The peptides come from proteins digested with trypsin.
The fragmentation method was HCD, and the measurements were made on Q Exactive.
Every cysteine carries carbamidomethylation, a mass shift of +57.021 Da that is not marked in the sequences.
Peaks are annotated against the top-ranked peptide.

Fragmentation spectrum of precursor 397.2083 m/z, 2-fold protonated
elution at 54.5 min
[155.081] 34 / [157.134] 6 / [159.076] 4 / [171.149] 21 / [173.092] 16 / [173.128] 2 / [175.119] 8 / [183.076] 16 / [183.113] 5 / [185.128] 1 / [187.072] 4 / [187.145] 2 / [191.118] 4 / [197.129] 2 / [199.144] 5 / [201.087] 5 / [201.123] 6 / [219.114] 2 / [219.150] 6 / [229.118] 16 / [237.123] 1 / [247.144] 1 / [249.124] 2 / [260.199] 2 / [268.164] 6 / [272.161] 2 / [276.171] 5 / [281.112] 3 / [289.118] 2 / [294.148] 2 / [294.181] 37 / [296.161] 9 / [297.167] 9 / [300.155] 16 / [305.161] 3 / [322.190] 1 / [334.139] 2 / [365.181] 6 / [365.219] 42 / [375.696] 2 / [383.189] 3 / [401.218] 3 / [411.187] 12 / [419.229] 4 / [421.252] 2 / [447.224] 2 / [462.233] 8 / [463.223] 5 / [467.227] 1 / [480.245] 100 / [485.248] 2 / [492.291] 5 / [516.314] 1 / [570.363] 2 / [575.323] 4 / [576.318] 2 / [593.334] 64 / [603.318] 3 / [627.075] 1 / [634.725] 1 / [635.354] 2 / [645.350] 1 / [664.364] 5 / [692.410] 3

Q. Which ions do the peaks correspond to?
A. 294.181 = y2 +FK, 365.219 = y3 +A, 480.245 = y4 +D, 593.334 = y5 +L, 297.167 = y5^2, 664.364 = y6 +A, 201.087 = b2 +EA, 276.171 = y2-18, 462.233 = y4-18, 463.223 = y4-17, 575.323 = y5-18, 183.076 = b2-18, 296.161 = b3-18, 411.187 = b4-18, 173.092 = a2, 157.134 = internal AL-28, 159.076 = internal DA-28, 185.128 = internal AL, 187.072 = internal DA, 191.118 = internal AF-28, 201.123 = internal LD-28, 219.114 = internal AF, 229.118 = internal LD, 300.155 = internal ALD, 334.139 = internal DAF, 447.224 = internal LDAF

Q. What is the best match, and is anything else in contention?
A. EALDAFK (0.99)